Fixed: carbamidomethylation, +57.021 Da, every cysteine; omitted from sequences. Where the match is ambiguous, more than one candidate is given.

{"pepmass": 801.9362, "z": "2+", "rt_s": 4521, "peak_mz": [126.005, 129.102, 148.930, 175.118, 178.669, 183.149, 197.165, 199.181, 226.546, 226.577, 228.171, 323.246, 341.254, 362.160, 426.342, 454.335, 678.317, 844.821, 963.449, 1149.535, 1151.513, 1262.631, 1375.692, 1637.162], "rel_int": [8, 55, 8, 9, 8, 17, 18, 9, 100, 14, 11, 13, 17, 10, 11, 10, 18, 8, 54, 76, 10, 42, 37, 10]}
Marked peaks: y1 +R at 175.12 | y5 at 678.32 | y8 +GID at 963.45 | y9 +W at 1149.54 | y10 +I at 1262.63 | y11 +I at 1375.69 | b2 +KV at 228.17 | b3 +I at 341.25 | b4 +I at 454.34 | b3-H2O at 323.25 | a4 at 426.34
Putative peptide: KVIIWGIDEWSTR 0.99
Mods: none
Mass error: +0.8 ppm
Precursor neutral mass: 1601.858 Da

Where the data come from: The sample: organism: Fervidobacterium sp; strain: DSM 21710; genome: CP126500. Proteolytic enzyme: trypsin. Tandem mass spectra were obtained on Orbitrap Exploris 480.